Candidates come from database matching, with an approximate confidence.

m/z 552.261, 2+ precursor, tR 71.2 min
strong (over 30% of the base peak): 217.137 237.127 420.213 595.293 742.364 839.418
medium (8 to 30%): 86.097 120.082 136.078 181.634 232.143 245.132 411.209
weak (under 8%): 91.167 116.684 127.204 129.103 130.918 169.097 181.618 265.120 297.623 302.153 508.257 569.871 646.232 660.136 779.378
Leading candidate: TYPFSFEGR [99%]
Elemental formula: C52H70N12O15 | Calculated monoisotopic mass: 1102.5084 Da | Intensity explained: 83% | Bonds covered: 5 of 8 | Organism: Arabidopsis thaliana | Observed mass: 1102.507 Da | Specificity: one end was not made by the enzyme
Peak assignments:
  120.082 immonium F
  136.078 immonium Y
  217.137 int. PF-CO
  232.143 y2+
  237.127 a2+
  245.132 int. PF
  265.120 b2+
  411.209 y7-H2O++
  420.213 y7++
  508.257 y4+
  595.293 y5+
  742.364 y6+
  839.418 y7+

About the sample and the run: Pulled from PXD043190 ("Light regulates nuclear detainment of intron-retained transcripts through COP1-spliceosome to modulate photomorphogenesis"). Organism(s): Arabidopsis thaliana. The proteins were cleaved with trypsin. Tandem mass spectra were obtained on Orbitrap Fusion by means of HCD fragmentation.